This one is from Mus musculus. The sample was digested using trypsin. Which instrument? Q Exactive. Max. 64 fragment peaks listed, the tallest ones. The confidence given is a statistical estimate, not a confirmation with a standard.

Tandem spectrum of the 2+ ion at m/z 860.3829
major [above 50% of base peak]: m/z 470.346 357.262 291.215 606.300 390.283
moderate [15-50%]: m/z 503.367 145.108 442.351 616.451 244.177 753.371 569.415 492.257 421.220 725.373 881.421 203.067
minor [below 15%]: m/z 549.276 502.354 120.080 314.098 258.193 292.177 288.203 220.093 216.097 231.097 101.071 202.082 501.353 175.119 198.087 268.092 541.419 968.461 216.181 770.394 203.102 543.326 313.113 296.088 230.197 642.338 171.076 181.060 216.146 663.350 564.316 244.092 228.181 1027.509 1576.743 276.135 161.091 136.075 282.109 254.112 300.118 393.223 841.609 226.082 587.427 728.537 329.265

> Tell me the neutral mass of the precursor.
It comes to 1718.751 Da, via (m/z − 1.00728) × 2.

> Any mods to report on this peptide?
Yes (an iTRAQ 4-plex tag on the N-terminus).

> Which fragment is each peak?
{"imm. Q": 101.071, "imm. F": 120.080, "intact tag": 145.108, "y2-H2O": 202.082, "y2-NH3": 203.067, "y2": 220.093, "b1": 292.177, "a2": 393.223, "b2": 421.220, "b3": 492.257, "b4": 549.276, "b5": 606.300, "a6": 725.373, "b6": 753.371, "b7": 881.421, "b8": 968.461}

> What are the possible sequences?
1. [iTRAQ4plex]-FEAGGFQSSQSTENS [high, 99%]